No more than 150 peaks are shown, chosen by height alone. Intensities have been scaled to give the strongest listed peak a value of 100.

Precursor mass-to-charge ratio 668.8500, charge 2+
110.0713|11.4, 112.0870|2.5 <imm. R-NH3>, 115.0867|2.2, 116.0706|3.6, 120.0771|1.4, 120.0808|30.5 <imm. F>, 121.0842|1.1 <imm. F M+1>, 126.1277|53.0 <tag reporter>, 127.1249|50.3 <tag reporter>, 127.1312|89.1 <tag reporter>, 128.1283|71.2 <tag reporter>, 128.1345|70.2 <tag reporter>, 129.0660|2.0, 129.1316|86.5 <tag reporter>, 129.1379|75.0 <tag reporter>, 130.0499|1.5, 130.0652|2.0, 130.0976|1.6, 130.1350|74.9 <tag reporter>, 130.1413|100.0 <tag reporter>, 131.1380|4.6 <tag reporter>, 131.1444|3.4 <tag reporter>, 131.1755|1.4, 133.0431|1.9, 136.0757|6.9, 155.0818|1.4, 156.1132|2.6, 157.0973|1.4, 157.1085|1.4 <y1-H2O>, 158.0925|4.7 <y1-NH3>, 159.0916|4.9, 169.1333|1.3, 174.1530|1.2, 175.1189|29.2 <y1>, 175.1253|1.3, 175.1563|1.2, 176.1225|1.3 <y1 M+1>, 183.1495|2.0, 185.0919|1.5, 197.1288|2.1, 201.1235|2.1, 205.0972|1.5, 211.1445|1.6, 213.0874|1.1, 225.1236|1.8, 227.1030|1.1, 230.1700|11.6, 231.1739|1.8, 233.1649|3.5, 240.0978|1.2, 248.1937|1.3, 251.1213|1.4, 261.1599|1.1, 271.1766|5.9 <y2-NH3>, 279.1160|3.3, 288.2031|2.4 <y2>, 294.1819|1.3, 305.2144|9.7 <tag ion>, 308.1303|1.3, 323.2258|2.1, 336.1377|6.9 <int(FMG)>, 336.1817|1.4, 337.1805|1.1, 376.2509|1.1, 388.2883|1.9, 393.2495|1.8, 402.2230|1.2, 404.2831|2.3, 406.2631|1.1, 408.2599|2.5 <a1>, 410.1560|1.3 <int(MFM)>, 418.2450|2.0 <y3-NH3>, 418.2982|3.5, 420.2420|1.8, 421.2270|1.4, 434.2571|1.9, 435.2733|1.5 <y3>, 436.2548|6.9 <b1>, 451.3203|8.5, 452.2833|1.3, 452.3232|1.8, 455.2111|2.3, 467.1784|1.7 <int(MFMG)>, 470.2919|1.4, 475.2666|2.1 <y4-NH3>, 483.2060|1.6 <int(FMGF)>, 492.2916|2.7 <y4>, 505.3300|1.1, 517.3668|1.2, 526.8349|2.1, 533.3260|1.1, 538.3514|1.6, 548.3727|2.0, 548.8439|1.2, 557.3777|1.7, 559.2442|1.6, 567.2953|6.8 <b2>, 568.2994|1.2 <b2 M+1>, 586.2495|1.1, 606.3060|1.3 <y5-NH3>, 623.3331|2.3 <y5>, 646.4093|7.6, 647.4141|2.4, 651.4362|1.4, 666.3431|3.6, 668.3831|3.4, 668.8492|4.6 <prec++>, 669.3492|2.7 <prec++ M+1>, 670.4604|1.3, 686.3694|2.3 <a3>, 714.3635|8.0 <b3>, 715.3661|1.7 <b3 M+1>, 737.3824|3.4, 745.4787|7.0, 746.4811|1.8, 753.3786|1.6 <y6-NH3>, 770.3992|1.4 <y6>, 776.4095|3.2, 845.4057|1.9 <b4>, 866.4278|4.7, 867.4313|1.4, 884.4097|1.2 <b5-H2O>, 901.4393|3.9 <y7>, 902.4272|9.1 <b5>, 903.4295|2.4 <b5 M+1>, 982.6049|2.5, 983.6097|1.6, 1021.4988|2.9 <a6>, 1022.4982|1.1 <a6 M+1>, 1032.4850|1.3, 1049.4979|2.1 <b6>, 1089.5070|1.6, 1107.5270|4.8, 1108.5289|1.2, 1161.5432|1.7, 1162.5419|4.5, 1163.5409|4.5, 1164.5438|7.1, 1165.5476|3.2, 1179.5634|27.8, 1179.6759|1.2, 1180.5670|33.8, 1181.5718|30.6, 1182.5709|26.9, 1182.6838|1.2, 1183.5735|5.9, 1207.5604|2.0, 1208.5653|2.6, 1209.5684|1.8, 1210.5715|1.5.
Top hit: [TMTpro]-MMFMGFIR
Estimated probability: 99%
Mods: a TMTpro tag on the N-terminus
Chemical formula: C55[13C]7H98N12[15N]2O12S3
Precursor error: +2.1 ppm
Share of listed intensity explained: 71%
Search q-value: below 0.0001
Protein match: Peroxiredoxin-like 2A (PRXL2A, Q9BRX8)
Protein positions: 148-155
Neutral mass: 1335.685 Da

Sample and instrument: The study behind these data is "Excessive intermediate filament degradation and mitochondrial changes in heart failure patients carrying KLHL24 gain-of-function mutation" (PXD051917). Species sampled: Homo sapiens. Digest: trypsin. Instrument: Orbitrap Exploris 480; fragmentation: HCD.